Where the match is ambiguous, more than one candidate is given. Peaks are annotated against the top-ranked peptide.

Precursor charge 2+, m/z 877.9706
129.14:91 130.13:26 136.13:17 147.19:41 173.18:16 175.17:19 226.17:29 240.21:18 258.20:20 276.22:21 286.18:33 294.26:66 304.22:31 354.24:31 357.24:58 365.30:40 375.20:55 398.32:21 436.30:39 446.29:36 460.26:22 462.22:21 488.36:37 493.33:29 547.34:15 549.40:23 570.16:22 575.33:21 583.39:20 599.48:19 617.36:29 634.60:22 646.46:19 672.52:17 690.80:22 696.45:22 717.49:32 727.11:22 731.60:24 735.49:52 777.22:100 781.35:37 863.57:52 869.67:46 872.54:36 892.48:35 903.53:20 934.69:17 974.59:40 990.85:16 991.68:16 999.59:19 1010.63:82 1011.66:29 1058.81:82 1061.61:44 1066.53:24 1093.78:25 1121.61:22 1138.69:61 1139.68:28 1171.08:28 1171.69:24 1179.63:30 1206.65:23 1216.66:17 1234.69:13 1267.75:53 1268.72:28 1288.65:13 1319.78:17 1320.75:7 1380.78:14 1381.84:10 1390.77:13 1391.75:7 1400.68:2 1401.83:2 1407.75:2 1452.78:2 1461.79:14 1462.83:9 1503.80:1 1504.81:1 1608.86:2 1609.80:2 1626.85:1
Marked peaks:
147.19 → y1
294.26 → y2
365.30 → y3
436.30 → y4
549.40 → y5
735.49 → y7
863.57 → y8
1010.63 → y9
1138.69 → y10
570.16 → y10^2+
1267.75 → y11
634.60 → y11^2+
1380.78 → y12
777.22 → y14^2+
304.22 → b3
375.20 → b4
488.36 → b5
617.36 → b6
892.48 → b8
1206.65 → b11
1319.78 → b12
1390.77 → b13
1461.79 → b14
731.60 → b14^2+
1608.86 → b15
129.14 → y1-H2O
286.18 → b3-H2O
357.24 → b4-H2O
599.48 → b6-H2O
175.17 → a2
460.26 → a5
276.22 → a3 or y2-H2O
1011.66 → y9 iso1
1139.68 → y10 iso1
1268.72 → y11 iso1
1320.75 → b12 iso1
1381.84 → y12 iso1
1391.75 → b13 iso1
1462.83 → b14 iso1
1609.80 → b15 iso1
Candidate peptides: {"SDTALEKFKGEIAAFK": "confident, 99%"}
Mods: none | Chemical formula: C80H127N19O25 | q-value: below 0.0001 | Organism: Mus musculus | Measured neutral mass: 1753.927 Da | Residues the ladder does not order: S1-D2, G10-E11

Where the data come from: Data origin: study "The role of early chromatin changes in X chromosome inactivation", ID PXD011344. The sample analysed here came from Mus musculus. Conditions of this sample: strain: TX1072 female embryonic stem cell line or derived clone; material: embryonic stem cell nuclear extract; extract: anti-FLAG immunoprecipitation, on-bead digest. Cleaved with trypsin. The measurements used Orbitrap Fusion as the mass spectrometer and HCD for fragmentation. Expect fragment mass errors of up to 0.5 m/z.